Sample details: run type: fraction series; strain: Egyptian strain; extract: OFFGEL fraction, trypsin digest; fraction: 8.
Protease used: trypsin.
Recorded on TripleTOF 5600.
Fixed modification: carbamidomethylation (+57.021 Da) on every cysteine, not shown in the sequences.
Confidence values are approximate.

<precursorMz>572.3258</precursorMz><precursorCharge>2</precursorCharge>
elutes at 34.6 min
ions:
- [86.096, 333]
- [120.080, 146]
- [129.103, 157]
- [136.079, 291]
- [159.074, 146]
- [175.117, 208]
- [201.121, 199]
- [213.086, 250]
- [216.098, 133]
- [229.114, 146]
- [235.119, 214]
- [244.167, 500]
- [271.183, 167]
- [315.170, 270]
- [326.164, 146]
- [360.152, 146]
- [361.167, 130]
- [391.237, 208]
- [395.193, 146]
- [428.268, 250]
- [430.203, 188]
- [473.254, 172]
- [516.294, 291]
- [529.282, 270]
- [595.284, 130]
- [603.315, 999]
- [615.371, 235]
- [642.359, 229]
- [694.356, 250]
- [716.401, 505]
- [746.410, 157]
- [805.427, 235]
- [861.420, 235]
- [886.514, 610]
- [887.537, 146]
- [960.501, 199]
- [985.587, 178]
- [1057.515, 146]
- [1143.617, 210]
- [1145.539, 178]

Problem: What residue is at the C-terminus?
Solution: Lysine [K].

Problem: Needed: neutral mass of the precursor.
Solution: It is 1142.637 Da, since (m/z − 1.00728) × 2 gives that value.

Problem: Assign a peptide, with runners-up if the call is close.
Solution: SAVGIIPDFPK
Certainty: high, 99%

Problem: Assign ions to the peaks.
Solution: 86.096 = imm(L/I) | 120.080 = imm(F) | 129.103 = y1-H2O | 159.074 = b2 | 244.167 = y2 | 315.170 = b4 | 391.237 = y3 | 603.315 = y5 | 716.401 = y6 | 886.514 = y8 | 985.587 = y9

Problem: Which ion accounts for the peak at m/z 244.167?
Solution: m/z 244.167 corresponds to y2, i.e. the last 2 residues (PK), charge 1+.

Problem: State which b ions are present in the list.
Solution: b2 and b4.

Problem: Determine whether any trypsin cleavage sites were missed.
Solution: No missed cleavages.

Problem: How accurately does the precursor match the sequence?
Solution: The error is +3.0 ppm relative to the theoretical m/z of 572.3241.